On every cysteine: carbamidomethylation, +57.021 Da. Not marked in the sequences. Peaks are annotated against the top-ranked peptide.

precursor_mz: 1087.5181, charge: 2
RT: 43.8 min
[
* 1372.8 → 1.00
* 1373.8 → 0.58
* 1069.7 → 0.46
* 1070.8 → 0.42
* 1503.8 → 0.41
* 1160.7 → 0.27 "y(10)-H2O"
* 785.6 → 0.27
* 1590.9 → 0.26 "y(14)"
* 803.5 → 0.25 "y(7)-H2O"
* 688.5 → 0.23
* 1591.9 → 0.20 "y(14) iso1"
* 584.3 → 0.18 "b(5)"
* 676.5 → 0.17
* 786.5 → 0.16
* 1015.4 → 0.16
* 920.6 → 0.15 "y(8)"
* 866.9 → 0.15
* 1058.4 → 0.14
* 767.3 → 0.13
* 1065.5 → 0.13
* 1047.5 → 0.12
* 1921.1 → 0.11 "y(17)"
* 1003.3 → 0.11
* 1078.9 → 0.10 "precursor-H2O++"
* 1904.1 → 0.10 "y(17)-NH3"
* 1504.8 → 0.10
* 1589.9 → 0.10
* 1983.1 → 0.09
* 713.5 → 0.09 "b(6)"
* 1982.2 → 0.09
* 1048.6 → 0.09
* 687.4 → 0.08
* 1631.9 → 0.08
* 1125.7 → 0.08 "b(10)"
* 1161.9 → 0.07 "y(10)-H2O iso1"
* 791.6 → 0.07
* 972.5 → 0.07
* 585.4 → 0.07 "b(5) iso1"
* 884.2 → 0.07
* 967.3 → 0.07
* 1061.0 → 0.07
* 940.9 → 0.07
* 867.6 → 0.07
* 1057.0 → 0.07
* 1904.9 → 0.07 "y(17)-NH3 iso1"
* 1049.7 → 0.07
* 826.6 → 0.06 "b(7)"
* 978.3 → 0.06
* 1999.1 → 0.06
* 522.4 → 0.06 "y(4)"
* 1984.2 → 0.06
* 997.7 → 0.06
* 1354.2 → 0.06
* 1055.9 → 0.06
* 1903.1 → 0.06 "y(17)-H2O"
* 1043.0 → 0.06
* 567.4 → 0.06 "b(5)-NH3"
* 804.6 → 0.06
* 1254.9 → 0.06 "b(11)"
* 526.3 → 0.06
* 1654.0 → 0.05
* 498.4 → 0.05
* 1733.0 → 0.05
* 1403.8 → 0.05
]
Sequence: RPNTDELGLEQ(deam)VGIEMTDR
Estimated probability: 40%
Runners-up: RPNTDELGLEQVGIEMTDR with an M+1 precursor (prob. 25%)

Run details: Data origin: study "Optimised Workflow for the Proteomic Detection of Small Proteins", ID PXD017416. The biological source of the sample is Bacillus subtilis subsp. subtilis str. 168. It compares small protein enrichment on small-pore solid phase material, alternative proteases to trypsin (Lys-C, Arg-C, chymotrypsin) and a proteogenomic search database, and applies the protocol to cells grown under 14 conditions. Conditions of this sample: strain: 168 trp+; material: cells (intracellular proteins); extract: Arg-C digest; method: LTQ Orbitrap Elite, CID. For digestion, trypsin was used. Fragmentation used: CID. Fragment m/z values are accurate only to about 0.5.